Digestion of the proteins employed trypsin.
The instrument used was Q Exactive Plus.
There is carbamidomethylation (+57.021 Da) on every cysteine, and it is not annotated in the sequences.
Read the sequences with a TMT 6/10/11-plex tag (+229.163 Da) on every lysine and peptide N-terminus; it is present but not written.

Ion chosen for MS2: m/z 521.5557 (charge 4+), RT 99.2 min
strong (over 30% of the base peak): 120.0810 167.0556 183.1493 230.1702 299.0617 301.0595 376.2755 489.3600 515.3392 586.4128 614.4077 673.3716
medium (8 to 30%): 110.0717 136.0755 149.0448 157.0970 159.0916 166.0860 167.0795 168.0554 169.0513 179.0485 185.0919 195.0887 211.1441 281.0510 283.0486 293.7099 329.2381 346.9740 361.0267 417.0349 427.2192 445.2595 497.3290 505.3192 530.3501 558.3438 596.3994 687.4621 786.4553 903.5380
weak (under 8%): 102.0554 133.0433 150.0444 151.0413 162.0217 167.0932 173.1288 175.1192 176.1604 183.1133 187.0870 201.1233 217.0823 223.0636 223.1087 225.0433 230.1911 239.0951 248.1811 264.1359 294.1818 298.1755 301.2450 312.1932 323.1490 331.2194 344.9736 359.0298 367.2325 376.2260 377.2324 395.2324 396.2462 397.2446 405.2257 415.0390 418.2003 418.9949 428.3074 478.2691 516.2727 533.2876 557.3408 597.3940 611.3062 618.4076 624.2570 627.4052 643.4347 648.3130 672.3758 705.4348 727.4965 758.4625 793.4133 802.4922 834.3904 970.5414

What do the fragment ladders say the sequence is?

At charge 4+, a precursor m/z of 521.5557 gives a neutral mass of 2082.194 Da.

With water plus a proton (19.018) as the starting point, the y ladder from the C-terminus reads:
y1 376.2755: +357.2577 = K(+229.16)
y2 489.3600: +113.0845 = L/I
y3 586.4128: +97.0528 = P
y4 687.4621: +101.0493 = T
y5 802.4922: +115.0301 = D
y6 903.5380: +101.0458 = T
Remainder from the last y ion to MH+: 1179.66 = a gap of unknown composition

b-ion ladder, read starting at the N-terminus, from a single proton (1.007):
b1 331.2194: +330.2121 = T with the terminal +229.16
b 445.2595: +114.0401 = maybe N, or G + G
b 558.3438: +113.0843 = L/I
b 673.3716: +115.0278 = D
b 786.4553: +113.0837 = L/I
b 970.5414: +184.0861 = a gap that fits P + S (order open)

The complement of y 903.5380 lies 210.13 from b 970.5414: a gap that fits L/I + P (order open)

Result: T[114.0401 Da]LDL[184.0861 Da][210.13 Da]TDTPLK, incomplete where a mass is shown. L = Leu or Ile.

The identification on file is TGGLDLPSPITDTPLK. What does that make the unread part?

114.0401: GG, 114.043 by calculation
184.0861: PS, 184.085 by calculation
210.13: PI, 210.137 by calculation
Calculated mass 2082.198 Da; observed 2082.194 Da.

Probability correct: 0.99
Peak annotations: 673.3716 (b5) | 376.2755 (y1) | 586.4128 (y3) | 230.1702 (intact tag) | 489.3600 (y2) | 293.7099 (y3(2+)) | 786.4553 (b6) | 445.2595 (b3) | 558.3438 (b4) | 903.5380 (y6) | 427.2192 (PITD internal) | 687.4621 (y4) | 530.3501 (a4) | 331.2194 (b1) | 294.1818 (PIT-18 internal) | 970.5414 (b8) | 395.2324 (LPSP internal) | 312.1932 (PIT internal) | 557.3408 (y8(2+)) | 802.4922 (y5) | 298.1755 (LPS internal) | 758.4625 (a6) | 611.3062 (PSPITD internal)